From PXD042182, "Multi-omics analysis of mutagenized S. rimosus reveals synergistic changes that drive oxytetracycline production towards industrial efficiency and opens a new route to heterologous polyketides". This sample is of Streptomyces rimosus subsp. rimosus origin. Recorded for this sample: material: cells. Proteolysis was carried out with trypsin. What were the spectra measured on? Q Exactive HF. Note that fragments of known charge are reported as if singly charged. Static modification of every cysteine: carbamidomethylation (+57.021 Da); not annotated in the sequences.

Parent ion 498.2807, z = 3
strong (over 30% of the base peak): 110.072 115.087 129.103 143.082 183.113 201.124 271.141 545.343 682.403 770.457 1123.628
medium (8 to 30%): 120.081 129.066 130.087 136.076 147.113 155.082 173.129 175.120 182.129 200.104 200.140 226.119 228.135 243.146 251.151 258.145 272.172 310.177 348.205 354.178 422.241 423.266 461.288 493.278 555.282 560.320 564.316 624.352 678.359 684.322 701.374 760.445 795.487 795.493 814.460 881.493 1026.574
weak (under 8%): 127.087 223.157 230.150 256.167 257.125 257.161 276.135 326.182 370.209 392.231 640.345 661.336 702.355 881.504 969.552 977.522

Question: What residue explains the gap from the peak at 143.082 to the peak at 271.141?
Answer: A gap of 128.059 fits glutamine (Q), residue mass 128.059.

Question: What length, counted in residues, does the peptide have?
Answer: Its length is 14 residues.

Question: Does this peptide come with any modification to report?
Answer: Nope.

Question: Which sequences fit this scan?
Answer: AAQVPGAQPIHLYK (confidence 99%)

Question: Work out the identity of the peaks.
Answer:
147.113,y1
310.177,y2
560.320,y4
770.457,y6
969.552,y8
1026.574,y9
1123.628,y10
143.082,b2
271.141,b3
370.209,b4
129.103,y1-H2O
130.087,y1-NH3
881.493,y7-NH3
115.087,a2
243.146,a3
226.119,internal PGA
257.125,internal GAQ
348.205,internal PIH
354.178,internal PGAQ
461.288,internal PIHL
564.316,internal PGAQPI
624.352,internal PIHLY
110.072,immonium H
136.076,immonium Y